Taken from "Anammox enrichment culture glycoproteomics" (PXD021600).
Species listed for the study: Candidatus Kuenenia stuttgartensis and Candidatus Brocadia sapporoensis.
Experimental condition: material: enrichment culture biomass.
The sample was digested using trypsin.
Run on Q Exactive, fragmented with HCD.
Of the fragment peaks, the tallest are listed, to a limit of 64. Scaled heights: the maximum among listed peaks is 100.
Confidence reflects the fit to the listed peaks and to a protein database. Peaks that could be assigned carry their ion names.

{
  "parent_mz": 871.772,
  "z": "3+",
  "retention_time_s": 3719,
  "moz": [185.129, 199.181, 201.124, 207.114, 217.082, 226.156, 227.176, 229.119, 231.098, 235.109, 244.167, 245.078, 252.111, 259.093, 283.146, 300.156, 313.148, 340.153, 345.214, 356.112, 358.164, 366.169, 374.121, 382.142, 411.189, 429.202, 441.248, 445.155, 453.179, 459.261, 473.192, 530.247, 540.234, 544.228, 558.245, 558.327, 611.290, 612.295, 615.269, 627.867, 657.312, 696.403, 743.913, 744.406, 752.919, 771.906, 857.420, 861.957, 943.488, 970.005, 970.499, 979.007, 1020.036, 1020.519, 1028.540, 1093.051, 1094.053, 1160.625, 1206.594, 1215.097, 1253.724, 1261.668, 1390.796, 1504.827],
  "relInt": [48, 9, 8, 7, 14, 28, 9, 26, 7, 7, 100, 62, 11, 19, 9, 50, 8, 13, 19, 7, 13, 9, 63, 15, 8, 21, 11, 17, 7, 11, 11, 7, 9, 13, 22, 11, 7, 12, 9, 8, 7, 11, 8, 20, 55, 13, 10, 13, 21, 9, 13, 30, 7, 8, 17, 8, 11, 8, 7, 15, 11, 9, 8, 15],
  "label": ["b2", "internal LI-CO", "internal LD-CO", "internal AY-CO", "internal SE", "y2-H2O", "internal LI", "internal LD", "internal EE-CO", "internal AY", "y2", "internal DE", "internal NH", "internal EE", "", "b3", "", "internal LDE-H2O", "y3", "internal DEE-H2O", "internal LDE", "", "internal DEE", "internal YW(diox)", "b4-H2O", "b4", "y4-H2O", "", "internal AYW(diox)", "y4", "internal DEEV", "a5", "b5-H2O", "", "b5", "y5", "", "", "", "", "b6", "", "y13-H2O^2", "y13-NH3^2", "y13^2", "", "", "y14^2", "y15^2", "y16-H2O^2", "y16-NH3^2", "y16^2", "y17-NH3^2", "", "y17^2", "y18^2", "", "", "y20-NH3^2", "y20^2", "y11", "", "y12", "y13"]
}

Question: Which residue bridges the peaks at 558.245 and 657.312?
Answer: The two peaks differ by 99.067; this matches valine (V), residue mass 99.068.

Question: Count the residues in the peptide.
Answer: Residues: 22.

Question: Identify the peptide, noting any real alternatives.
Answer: ALDEEVAYW(diox)NHSERPLIVNTPK, good, 90%

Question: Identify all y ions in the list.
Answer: y2, y3, y4, y5, y11, y12, y13, y14, y15, y16, y17, y18 and y20.